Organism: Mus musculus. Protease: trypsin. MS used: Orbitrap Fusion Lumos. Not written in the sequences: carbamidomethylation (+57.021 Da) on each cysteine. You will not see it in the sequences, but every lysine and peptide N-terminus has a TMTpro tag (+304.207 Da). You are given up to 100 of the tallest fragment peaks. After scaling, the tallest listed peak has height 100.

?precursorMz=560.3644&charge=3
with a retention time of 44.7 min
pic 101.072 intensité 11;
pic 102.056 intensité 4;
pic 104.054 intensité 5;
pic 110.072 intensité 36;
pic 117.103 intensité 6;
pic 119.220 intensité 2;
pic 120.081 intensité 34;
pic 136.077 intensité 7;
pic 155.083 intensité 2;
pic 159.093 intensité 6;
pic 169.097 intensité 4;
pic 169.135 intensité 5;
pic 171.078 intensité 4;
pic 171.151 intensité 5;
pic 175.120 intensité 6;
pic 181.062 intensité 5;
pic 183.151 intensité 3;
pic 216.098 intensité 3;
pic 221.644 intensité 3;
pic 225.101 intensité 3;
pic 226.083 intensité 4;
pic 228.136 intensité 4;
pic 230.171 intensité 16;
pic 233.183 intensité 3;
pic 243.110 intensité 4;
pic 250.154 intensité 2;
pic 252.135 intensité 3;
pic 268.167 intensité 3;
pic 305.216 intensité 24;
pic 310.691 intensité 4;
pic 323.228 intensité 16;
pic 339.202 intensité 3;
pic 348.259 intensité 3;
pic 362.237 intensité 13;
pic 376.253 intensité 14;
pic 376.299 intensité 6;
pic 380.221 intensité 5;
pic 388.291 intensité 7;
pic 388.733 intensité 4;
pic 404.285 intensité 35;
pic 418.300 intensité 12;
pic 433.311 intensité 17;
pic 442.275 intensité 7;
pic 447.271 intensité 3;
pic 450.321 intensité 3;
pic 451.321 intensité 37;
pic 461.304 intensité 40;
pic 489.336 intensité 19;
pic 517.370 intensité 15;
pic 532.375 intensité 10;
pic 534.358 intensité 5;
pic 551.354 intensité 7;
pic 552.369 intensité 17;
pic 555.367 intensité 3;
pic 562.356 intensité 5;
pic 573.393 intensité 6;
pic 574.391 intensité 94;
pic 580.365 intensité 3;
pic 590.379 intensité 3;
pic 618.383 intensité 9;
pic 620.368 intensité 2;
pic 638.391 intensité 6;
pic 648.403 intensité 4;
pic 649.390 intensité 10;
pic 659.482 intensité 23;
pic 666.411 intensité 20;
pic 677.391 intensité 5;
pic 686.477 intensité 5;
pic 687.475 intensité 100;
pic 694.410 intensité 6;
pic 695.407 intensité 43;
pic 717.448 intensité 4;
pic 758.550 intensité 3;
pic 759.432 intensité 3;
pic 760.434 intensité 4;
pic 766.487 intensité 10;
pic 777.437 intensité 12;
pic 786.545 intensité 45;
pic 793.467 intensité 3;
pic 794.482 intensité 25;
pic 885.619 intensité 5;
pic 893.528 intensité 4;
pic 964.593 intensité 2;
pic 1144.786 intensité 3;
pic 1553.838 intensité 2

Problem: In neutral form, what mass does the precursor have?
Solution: 1678.071 Da, i.e. (m/z − 1.00728) × 3.

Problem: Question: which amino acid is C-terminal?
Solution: K, that is, lysine.

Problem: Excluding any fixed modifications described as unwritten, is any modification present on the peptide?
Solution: Negative.

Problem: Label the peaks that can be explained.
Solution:
451.32 y1 +K
552.37 y2 +T
666.41 y3 +N
794.48 y4 +Q
893.53 y5 +V
447.27 y5^2
404.29 b1 +V
517.37 b2 +L
574.39 b3 +G
687.48 b4 +I
786.55 b5 +V
885.62 b6 +V
433.31 y1-H2O
534.36 y2-H2O
648.40 y3-H2O
649.39 y3-NH3
777.44 y4-NH3
388.73 y4-H2O^2
659.48 a4
758.55 a5
216.10 internal NT
228.14 internal VQ
243.11 internal QN
101.07 imm(Q)
305.22 whole tag

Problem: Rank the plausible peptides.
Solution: VLGIVVQNTK, 99%